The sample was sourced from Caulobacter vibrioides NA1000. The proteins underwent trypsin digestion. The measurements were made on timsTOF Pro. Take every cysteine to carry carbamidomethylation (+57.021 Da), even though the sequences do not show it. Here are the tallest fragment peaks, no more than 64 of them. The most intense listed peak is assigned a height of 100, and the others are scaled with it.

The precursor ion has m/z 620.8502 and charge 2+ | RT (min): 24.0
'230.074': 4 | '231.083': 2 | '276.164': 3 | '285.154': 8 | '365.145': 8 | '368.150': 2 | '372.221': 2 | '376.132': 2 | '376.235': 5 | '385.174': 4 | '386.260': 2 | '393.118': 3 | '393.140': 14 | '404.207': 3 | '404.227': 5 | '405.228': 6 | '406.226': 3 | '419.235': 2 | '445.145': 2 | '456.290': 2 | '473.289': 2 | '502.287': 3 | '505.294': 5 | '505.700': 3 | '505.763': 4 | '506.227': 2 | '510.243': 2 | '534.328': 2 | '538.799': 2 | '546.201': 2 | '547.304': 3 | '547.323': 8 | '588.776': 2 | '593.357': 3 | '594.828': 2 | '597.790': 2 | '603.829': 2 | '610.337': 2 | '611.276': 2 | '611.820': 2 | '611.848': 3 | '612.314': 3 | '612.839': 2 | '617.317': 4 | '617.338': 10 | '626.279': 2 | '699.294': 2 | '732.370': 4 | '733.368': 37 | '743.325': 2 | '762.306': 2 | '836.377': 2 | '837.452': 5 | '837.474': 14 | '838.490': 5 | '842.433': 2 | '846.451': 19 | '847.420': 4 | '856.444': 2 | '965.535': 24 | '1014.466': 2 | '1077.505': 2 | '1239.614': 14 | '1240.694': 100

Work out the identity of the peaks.
ion	m/z
y4	456.29
y5 +H	593.36
y7 +PF	837.47
y7²⁺	419.24
y9 +GA	965.54
y10²⁺ +K	547.32
b4	404.23
b8	856.44
y10-NH3²⁺	538.80
a4	376.24
parent-H2O²⁺	611.85
parent	1240.69

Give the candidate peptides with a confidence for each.
FKGAPFHAPLR (0.99)

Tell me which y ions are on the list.
y4, y5, y7, y9 and y10.

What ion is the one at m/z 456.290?
The peak at m/z 456.290 belongs to y4, i.e. the last 4 residues (APLR), charge 1+.

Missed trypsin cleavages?
The sequence shows 1: after K2.